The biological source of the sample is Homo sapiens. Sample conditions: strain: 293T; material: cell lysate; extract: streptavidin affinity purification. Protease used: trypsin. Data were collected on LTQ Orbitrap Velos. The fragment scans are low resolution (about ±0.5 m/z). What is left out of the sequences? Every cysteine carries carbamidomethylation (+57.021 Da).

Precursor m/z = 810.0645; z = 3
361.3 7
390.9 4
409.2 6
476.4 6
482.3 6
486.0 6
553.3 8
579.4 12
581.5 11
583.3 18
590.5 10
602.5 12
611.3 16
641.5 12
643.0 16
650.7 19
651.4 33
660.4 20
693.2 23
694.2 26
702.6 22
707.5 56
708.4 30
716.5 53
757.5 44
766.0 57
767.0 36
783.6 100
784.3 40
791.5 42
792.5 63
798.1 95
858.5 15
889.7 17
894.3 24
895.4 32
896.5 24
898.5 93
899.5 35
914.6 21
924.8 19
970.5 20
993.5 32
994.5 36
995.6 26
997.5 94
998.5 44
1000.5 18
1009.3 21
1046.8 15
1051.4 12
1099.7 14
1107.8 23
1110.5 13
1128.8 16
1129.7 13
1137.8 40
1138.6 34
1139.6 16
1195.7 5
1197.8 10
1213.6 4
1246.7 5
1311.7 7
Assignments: 482.3 a4, 486.0 b8²⁺, 553.3 a5, 583.3 y5, 590.5 y11-H2O²⁺, 694.2 b6, 707.5 b12-H2O²⁺, 716.5 b12²⁺, 766.0 b13²⁺, 783.6 y7, 898.5 y8, 899.5 y8+i, 914.6 b16-H2O²⁺, 924.8 y16²⁺, 970.5 b8, 997.5 y9, 998.5 y9+i, 1110.5 y10, 1137.8 b20²⁺, 1197.8 y11, 1213.6 b10-H2O, 1311.7 y12
Shortlist:
* EQHDALEFFNSLVDSLDEALK[Label:13C(6)15N(2)] (prob. 99%)
Mass error: +1.3 ppm | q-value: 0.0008 | Residues the ladder does not order: E1-A5, E7-F8, S15-L16, D17-L20